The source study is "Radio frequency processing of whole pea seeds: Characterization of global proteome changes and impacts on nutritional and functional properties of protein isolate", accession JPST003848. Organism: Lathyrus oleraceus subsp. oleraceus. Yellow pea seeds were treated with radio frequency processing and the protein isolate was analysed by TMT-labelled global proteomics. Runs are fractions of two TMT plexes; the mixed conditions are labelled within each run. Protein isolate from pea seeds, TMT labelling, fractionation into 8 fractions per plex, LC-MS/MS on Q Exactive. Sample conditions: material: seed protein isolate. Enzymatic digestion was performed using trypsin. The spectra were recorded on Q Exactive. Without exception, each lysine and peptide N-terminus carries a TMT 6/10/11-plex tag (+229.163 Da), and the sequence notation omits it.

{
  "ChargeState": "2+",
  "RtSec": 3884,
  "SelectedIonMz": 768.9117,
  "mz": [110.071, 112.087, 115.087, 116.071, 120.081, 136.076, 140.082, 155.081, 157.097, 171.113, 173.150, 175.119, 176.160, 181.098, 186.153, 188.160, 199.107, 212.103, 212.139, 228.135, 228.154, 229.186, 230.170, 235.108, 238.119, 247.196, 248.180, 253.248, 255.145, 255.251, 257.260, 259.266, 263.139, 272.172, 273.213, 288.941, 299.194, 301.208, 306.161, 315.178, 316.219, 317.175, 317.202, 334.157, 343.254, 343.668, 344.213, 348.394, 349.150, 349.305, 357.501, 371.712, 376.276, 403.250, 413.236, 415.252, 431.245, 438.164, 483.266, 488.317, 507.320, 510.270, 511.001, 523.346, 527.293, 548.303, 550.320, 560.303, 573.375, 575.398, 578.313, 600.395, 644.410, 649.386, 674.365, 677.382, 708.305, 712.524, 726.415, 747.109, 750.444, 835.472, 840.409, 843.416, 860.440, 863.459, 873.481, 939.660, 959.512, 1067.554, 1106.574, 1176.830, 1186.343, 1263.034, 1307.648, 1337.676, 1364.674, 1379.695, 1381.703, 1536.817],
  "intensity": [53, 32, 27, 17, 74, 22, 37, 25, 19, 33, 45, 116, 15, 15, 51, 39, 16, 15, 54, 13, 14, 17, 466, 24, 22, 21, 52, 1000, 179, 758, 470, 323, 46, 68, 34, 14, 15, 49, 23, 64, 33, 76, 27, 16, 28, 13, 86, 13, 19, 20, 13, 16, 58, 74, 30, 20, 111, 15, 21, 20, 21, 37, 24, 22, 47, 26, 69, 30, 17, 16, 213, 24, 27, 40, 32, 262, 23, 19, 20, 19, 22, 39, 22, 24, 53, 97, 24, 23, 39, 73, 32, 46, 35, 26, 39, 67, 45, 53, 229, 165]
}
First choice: NSFVWFGPTPR, probability 99%
Mods: only the fixed ones
Molecular formula: C71[13C]4H106N17[15N]O17
Calculated mass: 1535.8088 Da
Error: +0.0 ppm
Matched intensity: 35%
Species: Pisum sativum
Measured neutral mass: 1535.809 Da
Residues whose order the peaks leave open: P8-T9
Ions assigned:
112.09 R-NH3 immonium
120.08 F immonium
175.12 y_1+
230.17 tag ion
255.15 y_2-NH3+
272.17 y_2+
316.22 a_1+
344.21 b_1+
403.25 a_2+
413.24 b_2-H2O+
431.25 b_2+
510.27 y_5-NH3+
527.29 y_5+
550.32 a_3+
560.30 b_3-H2O+
578.31 b_3+
649.39 a_4+
674.37 y_6+
677.38 b_4+
835.47 a_5+
843.42 y_7-NH3+
860.44 y_7+
863.46 b_5+
959.51 y_8+
1067.55 b_7+
1106.57 y_9+
1536.82 p+